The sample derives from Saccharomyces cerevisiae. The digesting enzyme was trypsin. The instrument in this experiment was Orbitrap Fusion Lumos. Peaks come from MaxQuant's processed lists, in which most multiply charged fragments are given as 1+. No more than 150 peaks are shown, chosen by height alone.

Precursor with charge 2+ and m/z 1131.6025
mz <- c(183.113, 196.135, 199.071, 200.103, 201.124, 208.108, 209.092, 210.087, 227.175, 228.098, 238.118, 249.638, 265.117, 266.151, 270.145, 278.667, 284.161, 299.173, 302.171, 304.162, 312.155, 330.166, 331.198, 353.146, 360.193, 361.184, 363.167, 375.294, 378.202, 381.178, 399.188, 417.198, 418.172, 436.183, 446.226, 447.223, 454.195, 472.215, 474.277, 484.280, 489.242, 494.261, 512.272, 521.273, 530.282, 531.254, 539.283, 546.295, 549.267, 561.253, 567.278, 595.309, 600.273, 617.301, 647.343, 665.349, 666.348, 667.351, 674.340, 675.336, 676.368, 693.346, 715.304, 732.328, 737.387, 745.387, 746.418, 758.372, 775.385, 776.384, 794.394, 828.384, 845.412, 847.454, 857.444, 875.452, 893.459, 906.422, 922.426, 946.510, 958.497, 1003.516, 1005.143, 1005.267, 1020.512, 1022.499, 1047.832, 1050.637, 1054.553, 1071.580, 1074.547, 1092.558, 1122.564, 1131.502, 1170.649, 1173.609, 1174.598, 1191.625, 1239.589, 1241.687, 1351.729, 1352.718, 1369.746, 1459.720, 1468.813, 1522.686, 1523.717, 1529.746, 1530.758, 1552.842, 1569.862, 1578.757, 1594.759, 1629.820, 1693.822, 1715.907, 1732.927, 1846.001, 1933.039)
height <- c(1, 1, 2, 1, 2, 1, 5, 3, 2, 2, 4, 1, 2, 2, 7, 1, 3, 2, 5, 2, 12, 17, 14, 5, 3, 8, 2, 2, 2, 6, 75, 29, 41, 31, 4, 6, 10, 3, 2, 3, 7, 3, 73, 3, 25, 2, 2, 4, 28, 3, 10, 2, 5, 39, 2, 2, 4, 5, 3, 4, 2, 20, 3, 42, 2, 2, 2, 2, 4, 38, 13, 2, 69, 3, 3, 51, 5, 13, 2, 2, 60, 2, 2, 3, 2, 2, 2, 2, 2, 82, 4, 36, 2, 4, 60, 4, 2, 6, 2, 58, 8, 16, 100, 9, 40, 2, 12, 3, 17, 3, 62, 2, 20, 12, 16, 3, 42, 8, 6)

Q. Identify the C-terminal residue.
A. R, that is, arginine.

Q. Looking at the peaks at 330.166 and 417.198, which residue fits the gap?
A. The gap equals 87.032 and corresponds to serine (S), which has a residue mass of 87.032.

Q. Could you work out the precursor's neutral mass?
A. That works out to 2261.190 Da: (m/z − 1.00728) × 2.

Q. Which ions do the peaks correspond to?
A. 304.162 y2, 361.184 y3, 489.242 y4, 617.301 y5, 732.328 y6, 845.412 y7, 958.497 y8, 1071.580 y9, 1170.649 y10, 1241.687 y11, 1369.746 y12, 1468.813 y13, 1569.862 y14, 1732.927 y15, 1846.001 y16, 1933.039 y17, 330.166 b3, 417.198 b4, 530.282 b5, 693.346 b6, 794.394 b7, 893.459 b8, 1092.558 b10, 1191.625 b11, 472.215 y4-17, 600.273 y5-17, 715.304 y6-17, 828.384 y7-17, 1054.553 y9-17, 1351.729 y12-18, 1352.718 y12-17, 676.368 y12-18^2+, 1552.842 y14-17, 1715.907 y15-17, 199.071 b2-18, 312.155 b3-18, 399.188 b4-18, 512.272 b5-18, 675.336 b6-18, 776.384 b7-18, 875.452 b8-18, 1003.516 b9-18, 1074.547 b10-18, 1173.609 b11-18, 1174.598 b11-17, 302.171 a3, 665.349 a6, 183.113 int. SL-18, 200.103 int. QA, 201.124 int. SL, 227.175 int. LI, 265.117 int. YT, 299.173 int. VQA, 360.193 int. LYT-18, 378.202 int. LYT

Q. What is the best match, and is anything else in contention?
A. [+42.0106]-SSLSLYTVQAVLILDQQGER, very strong